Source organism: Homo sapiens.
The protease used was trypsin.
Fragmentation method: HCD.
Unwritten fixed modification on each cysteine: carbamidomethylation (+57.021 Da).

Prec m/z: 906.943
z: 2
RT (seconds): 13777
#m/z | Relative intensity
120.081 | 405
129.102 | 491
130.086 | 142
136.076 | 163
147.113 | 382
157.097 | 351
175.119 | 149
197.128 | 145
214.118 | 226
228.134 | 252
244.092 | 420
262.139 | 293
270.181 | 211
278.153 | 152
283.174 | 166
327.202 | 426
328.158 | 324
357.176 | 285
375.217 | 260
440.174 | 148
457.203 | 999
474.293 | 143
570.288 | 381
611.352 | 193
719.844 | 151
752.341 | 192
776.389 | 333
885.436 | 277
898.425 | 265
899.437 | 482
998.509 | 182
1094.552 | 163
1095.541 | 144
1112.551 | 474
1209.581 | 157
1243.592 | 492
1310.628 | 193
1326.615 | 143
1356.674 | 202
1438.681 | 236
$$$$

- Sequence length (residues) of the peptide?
  Residues: 15.

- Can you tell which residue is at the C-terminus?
  Lysine, i.e. K.

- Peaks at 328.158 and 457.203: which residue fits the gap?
  The residue matching the gap of 129.045 is glutamate (E), residue mass 129.043.

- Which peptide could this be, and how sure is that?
  [Carbamyl]-GLNELMNVCQHVLDK (firm, 99%)

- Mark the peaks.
  y1 147.113
y2 262.139
y4 474.293
y5 611.352
y7 899.437
y8 998.509
y9 1112.551
y10 1243.592
y11 1356.674
b2 214.118
b3 328.158
b4 457.203
b5 570.288
y1-H2O 129.102
y1-NH3 130.086
b4-NH3 440.174
precursor-NH3++ 898.425
int(LN) 228.134
int(NE) 244.092
int(LNE) 357.176

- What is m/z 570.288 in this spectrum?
  It is b5 at m/z 570.288: the first 5 residues (GLNEL), charge 1+.

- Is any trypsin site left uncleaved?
  Count: 0.